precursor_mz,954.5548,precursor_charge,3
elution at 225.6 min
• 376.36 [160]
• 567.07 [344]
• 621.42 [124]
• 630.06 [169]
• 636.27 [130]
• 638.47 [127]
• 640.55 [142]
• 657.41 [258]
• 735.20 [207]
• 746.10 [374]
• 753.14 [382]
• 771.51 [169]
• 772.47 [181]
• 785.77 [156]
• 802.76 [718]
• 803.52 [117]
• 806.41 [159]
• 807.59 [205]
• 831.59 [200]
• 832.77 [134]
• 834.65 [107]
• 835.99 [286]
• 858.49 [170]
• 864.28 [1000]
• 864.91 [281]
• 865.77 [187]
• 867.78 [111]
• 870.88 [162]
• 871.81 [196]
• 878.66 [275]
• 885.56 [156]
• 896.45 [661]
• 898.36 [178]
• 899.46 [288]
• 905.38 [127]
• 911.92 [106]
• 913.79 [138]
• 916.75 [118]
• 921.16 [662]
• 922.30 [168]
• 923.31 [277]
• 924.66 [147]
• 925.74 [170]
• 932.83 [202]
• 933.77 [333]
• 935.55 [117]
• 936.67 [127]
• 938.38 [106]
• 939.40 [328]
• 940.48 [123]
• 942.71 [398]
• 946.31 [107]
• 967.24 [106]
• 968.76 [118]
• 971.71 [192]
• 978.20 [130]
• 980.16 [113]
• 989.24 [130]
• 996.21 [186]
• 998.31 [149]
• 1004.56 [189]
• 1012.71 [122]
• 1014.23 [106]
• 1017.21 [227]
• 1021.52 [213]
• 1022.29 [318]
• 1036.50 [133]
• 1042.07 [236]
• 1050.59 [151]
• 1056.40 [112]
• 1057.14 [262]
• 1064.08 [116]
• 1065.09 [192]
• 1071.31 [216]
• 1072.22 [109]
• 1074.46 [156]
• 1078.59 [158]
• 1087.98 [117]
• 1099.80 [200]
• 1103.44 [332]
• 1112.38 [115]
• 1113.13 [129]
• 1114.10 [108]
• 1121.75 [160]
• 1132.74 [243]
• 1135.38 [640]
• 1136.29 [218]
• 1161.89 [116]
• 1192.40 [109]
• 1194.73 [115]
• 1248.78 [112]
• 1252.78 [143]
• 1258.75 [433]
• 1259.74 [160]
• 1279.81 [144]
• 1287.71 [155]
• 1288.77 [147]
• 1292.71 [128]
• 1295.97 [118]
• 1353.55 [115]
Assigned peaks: 376.36 -> y1, 657.41 -> y4, 772.47 -> y5, 885.56 -> y6, 1258.75 -> y9, 630.06 -> y9^2, 923.31 -> y14^2, 1132.74 -> b6, 567.07 -> b6^2, 1279.81 -> b7, 746.10 -> b9^2, 802.76 -> b10^2, 932.83 -> b12^2, 989.24 -> b13^2, 1103.44 -> b15^2, 1259.74 -> y9 isotope
Rank 1: [TMT6plex]-FK[TMT6plex]LGLDFPNLPYLIDGSHK[TMT6plex]
Confidence: high
Modified residues: a TMT 6/10/11-plex tag on the N-terminus, a TMT 6/10/11-plex tag on K2 and a TMT 6/10/11-plex tag on K19
Calculated monoisotopic mass: 2860.6460 Da
Error: -1.2 ppm
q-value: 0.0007
Stretches of unproven order: F1-L5, P8-N9, P11-Y12, G16-H18

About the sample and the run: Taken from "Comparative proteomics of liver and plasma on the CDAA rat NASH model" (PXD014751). Source species: Rattus norvegicus. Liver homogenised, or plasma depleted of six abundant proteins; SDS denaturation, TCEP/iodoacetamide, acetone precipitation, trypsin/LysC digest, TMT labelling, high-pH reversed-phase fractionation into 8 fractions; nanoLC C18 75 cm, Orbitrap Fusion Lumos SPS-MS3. The sample: strain: Han Wistar (RjHan:WI); time: 12 weeks on diet; diet: CDAA and CSAA animals mixed in one TMT plex. Protease for the digest: trypsin. Spectra from Orbitrap Fusion Lumos, fragmentation method CID. Low-resolution MS/MS; allow 0.5 m/z on fragment masses.